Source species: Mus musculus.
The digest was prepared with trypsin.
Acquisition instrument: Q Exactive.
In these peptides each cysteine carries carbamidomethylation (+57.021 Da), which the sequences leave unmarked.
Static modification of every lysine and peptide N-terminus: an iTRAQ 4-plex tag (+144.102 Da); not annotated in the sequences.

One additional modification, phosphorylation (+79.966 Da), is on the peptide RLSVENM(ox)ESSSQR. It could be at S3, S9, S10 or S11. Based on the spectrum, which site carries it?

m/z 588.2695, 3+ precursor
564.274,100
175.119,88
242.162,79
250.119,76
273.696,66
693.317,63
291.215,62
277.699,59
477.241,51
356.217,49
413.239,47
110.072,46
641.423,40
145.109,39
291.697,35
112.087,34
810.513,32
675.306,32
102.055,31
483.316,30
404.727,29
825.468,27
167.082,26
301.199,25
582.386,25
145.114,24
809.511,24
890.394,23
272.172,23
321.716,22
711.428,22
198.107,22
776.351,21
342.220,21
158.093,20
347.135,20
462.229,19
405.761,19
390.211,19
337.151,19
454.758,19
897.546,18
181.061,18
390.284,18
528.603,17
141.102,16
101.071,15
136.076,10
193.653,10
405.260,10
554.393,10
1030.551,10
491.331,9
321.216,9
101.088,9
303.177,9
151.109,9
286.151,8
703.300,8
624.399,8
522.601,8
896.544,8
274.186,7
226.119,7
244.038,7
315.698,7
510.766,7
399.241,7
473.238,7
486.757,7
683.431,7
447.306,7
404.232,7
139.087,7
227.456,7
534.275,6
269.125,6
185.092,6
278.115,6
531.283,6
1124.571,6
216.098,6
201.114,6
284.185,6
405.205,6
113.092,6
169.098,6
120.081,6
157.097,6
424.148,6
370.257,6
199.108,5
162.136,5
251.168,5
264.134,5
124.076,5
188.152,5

b6²⁺ at 462.229, y5 at 564.274 and y6 at 693.317 can be matched with the modification on S3, but not with it on S9. y4 at 477.241, y5 at 564.274 and y6 at 693.317: consistent with S3, not with S10. The site that agrees with y4 at 477.241, y5 at 564.274 and y6 at 693.317 is S3 and not S11. The answer is S3, corresponding to RLS(ph)VENM(ox)ESSSQR.

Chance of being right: 0.99
Annotated peaks: immonium Q (101.071) | immonium E (102.055) | immonium R-NH3 (112.087) | immonium R-NH3 13C (113.092) | cleaved tag (145.109) | b1²⁺ (151.109) | y1-NH3 (158.093) | y1 (175.119) | b3-H3PO4²⁺ (242.162) | y2-NH3 (286.151) | b4-H3PO4²⁺ (291.697) | y2 (303.177) | b5-H3PO4²⁺ (356.217) | y3 (390.211) | b5²⁺ (405.205) | b6-H3PO4²⁺ (413.239) | b6²⁺ (462.229) | y4 (477.241) | b3-H3PO4 (483.316) | b7-H3PO4²⁺ (486.757) | y5 (564.274) | b4-H3PO4 (582.386) | y6-H2O (675.306) | y6 (693.317) | b5-H3PO4 (711.428) | y7-CH4SO (776.351) | b6-H3PO4 (825.468) | y8-CH4SO (890.394)